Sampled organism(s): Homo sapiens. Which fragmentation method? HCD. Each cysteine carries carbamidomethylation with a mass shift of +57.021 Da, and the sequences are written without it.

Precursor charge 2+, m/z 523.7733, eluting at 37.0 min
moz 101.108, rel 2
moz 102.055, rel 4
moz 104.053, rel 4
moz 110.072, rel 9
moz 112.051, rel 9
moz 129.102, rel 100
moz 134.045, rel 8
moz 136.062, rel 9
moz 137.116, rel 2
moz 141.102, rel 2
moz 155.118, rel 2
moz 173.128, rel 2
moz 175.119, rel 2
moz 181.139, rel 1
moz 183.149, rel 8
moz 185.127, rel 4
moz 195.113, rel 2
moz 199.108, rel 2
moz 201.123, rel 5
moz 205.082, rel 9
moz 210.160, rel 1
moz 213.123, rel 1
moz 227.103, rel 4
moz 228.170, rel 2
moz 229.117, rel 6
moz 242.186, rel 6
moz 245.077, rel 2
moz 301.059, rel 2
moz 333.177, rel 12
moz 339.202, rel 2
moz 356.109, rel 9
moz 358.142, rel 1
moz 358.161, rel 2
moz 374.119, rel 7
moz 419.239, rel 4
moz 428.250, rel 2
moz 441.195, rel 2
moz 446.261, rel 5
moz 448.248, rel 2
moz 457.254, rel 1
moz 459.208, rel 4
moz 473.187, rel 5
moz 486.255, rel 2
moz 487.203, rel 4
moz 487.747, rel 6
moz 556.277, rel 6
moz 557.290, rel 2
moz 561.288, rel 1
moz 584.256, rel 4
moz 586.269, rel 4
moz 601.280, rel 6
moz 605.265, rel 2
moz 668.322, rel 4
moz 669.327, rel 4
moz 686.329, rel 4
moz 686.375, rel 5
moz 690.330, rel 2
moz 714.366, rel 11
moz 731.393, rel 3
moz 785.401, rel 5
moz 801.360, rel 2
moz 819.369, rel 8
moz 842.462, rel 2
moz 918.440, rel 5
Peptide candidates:
  KVEEDLKAD	0.99
Formula: C44H75N11O18
Precursor mass error: +2.8 ppm
Intensity explained: 35%
Precursor neutral mass: 1045.532 Da
Ions assigned: y1 +D at 134.045, y2 +A at 205.082, y3 +K at 333.177, y4 +L at 446.261, y5 +D at 561.288, y6 +E at 690.330, y7 +E at 819.369, y8 +V at 918.440, b2 +KV at 228.170, b4 +EE at 486.255, b5 +D at 601.280, b6 +L at 714.366, b7 +K at 842.462, b8²⁺ +A at 457.254, y4-H2O at 428.250, y7-H2O at 801.360, b2-H2O at 210.160, b3-H2O at 339.202, b5-NH3 at 584.256, b8-H2O²⁺ at 448.248, a1 at 101.108, a6 at 686.375, int(EED-H2O) at 356.109, int(VEE) at 358.161, int(EED) at 374.119, int(VEED) at 473.187, int(EEDL) at 487.203, Imm-E at 102.055